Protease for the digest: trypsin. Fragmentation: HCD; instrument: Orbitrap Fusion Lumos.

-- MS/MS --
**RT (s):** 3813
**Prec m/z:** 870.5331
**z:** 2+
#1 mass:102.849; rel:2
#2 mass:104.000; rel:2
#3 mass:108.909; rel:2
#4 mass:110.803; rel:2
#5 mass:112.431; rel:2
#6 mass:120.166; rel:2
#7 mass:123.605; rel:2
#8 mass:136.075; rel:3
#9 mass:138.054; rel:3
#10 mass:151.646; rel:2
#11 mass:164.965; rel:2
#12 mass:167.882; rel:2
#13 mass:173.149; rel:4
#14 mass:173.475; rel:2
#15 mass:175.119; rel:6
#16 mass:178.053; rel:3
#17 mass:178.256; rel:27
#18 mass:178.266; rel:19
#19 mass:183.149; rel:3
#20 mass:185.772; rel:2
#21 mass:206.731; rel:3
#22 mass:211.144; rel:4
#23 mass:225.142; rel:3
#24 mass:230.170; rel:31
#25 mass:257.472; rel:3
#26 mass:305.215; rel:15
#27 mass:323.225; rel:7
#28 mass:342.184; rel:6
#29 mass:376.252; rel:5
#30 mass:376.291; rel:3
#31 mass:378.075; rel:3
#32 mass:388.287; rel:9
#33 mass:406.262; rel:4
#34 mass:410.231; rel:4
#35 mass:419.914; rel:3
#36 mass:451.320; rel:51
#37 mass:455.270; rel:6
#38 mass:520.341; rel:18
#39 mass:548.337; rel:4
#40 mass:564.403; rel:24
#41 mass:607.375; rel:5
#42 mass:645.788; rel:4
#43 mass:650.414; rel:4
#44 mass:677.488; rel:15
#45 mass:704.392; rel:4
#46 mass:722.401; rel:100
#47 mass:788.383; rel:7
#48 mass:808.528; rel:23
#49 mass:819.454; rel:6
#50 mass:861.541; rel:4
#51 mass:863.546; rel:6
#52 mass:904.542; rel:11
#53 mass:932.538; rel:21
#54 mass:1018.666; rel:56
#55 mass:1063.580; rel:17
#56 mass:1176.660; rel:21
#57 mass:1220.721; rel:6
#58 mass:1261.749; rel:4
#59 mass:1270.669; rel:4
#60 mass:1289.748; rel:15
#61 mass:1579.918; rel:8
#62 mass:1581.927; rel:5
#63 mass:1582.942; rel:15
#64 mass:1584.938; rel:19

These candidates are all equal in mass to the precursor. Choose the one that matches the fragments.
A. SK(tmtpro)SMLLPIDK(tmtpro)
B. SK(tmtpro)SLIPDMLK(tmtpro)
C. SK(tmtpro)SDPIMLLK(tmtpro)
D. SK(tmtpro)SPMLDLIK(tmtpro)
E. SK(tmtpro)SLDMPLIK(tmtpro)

The peptide is SK(tmtpro)SDPIMLLK(tmtpro) (C). A count of matched b and y ions gives 5 for A, 7 for B, 15 for C, 9 for D and 9 for E.

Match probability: 99%
Peak annotations: int(PI-CO) (183.15); int(PI) (211.14); whole tag (305.22); int(PIM) (342.18); b5++ (410.23); y1+ (451.32); int(PIML) (455.27); b2+ (520.34); y2+ (564.40); b3+ (607.38); y3+ (677.49); b4-H2O+ (704.39); b4+ (722.40); y4+ (808.53); b5+ (819.45); a6+ (904.54); b6+ (932.54); y6+ (1018.67); b7+ (1063.58); b8+ (1176.66); y8+ (1220.72); a9+ (1261.75); b9+ (1289.75)